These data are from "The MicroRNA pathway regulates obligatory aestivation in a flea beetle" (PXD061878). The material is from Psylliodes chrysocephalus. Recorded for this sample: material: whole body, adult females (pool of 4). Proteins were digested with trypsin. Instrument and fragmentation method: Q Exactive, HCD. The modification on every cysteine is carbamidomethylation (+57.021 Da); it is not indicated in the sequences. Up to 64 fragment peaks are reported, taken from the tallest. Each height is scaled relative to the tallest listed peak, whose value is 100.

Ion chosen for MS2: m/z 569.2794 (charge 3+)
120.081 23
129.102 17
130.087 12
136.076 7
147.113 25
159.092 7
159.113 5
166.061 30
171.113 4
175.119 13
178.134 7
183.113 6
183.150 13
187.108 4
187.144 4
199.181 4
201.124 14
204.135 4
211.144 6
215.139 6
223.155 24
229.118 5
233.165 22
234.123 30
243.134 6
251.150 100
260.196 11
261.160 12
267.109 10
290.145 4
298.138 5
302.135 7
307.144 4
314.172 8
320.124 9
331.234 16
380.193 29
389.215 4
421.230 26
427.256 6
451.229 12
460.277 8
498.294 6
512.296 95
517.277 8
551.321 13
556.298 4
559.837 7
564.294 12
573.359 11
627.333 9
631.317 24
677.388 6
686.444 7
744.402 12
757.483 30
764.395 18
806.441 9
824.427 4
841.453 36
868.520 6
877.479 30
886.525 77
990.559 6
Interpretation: EVSVDFGMPLNQVDR (confidence 0.99)
Formula: C73H116N20O25S
Calculated monoisotopic mass: 1704.8141 Da
Bond coverage: 8 of 14
Protein match: Trans-1,2-dihydrobenzene-1,2-diol dehydrogenase (PSYICH_LOCUS4886, A0A9P0CIA7)
Neutral mass: 1704.816 Da
Order taken from the database: E1-V2, S3-M8
Explained peaks:
120.081 23 immonium F
129.102 17 ?
130.087 12 ?
136.076 7 ?
147.113 25 ?
159.092 7 ?
159.113 5 ?
166.061 30 ?
171.113 4 ?
175.119 13 y1
178.134 7 ?
183.113 6 ?
183.150 13 ?
187.108 4 ?
187.144 4 ?
199.181 4 ?
201.124 14 a2
204.135 4 ?
211.144 6 ?
215.139 6 ?
223.155 24 ?
229.118 5 b2
233.165 22 ?
234.123 30 ?
243.134 6 ?
251.150 100 ?
260.196 11 ?
261.160 12 ?
267.109 10 ?
290.145 4 y2
298.138 5 b3-H2O
302.135 7 ?
307.144 4 ?
314.172 8 ?
320.124 9 ?
331.234 16 ?
380.193 29 ?
389.215 4 y3
421.230 26 y7++
427.256 6 ?
451.229 12 ?
460.277 8 ?
498.294 6 ?
512.296 95 ?
517.277 8 y4
551.321 13 ?
556.298 4 ?
559.837 7 ?
564.294 12 ?
573.359 11 ?
627.333 9 ?
631.317 24 y5
677.388 6 ?
686.444 7 ?
744.402 12 y6
757.483 30 ?
764.395 18 ?
806.441 9 ?
824.427 4 y7-NH3
841.453 36 y7
868.520 6 ?
877.479 30 ?
886.525 77 ?
990.559 6 ?